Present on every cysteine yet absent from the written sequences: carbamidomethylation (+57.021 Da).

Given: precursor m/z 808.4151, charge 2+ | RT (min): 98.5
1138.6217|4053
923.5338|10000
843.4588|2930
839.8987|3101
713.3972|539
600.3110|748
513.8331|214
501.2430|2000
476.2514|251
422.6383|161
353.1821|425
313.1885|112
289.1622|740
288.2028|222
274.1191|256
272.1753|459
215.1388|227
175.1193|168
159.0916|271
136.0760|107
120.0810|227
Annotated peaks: 175.1193 is y(1); 289.1622 is y(2); 501.2430 is y(4); 600.3110 is y(5); 713.3972 is y(6); 923.5338 is y(8); 1138.6217 is y(10); 274.1191 is b(3)-H2O; 120.0810 is immonium F; 159.0916 is immonium W
Best hit: GSFWSQPLLVPDNR
Certainty: very high
Next best: none close
Mass error: +0.1 ppm | Explained intensity: 70% | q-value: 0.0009 | Order taken from the database: G1-W4, S5-Q6, P7-L8, P11-D12

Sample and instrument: Material from Homo sapiens was analysed. The sample: clinical group: ovarian cancer metastasis; extract: ECM enrichment, urea solubilization, trypsin digest. The protease here was trypsin. Instrument: Q Exactive.